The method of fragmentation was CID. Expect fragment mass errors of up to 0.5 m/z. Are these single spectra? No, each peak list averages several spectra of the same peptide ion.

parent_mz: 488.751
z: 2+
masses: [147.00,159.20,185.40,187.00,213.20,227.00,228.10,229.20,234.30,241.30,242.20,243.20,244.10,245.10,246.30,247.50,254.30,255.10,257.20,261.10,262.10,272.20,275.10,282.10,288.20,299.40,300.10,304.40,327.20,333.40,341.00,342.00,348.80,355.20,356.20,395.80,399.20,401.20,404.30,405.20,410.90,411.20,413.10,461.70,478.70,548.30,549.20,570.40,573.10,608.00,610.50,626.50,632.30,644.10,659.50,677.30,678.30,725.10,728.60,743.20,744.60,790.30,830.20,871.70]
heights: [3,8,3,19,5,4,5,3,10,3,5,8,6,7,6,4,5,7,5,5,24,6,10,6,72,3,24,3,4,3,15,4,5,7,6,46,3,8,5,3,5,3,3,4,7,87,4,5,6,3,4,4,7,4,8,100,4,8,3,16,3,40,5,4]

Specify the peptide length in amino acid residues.
Residue count: 10.

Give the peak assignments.
y1+ +K = 147.00, y4+ +AVS = 404.30, y6+ +GS = 548.30, y6++ = 275.10, y7+ +E = 677.30, y8+ +L = 790.30, y8++ = 395.80, b2+ +DA = 187.00, b3+ +L = 300.10, b8+ = 743.20, b3-H2O+ = 282.10, b4-H2O+ = 411.20, a3+ = 272.20, a4+ = 401.20, y6+ isotope = 549.20, y7+ isotope = 678.30

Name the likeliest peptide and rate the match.
DALEGSAVSK (confident, 99%)

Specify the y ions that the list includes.
y1, y4, y6, y7 and y8.